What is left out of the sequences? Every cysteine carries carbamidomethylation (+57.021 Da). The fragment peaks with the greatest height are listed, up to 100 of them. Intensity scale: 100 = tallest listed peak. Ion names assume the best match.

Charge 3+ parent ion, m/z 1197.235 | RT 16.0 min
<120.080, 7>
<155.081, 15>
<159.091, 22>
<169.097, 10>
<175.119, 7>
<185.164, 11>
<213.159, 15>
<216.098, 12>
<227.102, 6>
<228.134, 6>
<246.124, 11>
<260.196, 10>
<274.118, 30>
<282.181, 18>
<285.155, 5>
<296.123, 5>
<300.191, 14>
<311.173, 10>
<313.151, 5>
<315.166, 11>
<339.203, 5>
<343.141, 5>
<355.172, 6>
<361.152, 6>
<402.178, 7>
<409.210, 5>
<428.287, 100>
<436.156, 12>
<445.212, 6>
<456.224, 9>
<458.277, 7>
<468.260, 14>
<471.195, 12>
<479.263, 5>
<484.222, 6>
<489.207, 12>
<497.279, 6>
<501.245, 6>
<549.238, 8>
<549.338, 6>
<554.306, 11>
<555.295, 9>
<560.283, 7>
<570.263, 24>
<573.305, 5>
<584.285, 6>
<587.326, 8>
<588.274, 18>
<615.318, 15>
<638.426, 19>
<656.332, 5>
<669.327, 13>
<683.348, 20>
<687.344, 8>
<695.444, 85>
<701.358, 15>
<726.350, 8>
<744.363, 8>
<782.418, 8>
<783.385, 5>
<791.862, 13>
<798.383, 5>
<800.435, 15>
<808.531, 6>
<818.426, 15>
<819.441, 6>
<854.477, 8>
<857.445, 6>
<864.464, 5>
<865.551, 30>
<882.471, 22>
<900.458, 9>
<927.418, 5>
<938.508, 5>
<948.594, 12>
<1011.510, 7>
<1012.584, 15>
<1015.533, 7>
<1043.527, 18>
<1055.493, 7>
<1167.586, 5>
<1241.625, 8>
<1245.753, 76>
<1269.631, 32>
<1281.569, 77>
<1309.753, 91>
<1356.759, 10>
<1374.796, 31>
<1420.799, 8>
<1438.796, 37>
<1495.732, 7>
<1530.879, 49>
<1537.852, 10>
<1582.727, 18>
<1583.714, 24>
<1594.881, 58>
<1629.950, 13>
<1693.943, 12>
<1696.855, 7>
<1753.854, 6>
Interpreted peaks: y10 1281.569; b10 1269.631; b8 1043.527; b6 818.426; y13^2 791.862; y5 669.327; b3 436.156; y4 554.306; b4 549.238; y8 1055.493; b12 1495.732; y1 175.119; imm(F) 120.080; y6 798.383; y7 927.418
Proposed peptide: [Acetyl]-MDFLLRPQPEPESLGPGTPGFPEQEEDELHR
Confidence: 99%
Intensity explained: 15%
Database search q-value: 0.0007
Measured neutral mass: 3588.683 Da
Stretches of unproven order: M1-F3, L5-R6, P7-Q8, P9-E10, P11-E12, S13-T18, P19-F21, P22-E23, E28-H30

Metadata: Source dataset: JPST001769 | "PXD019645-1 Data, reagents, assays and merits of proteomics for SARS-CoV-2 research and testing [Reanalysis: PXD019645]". Digestion: trypsin. The experiment used Orbitrap Fusion Lumos as its mass spectrometer.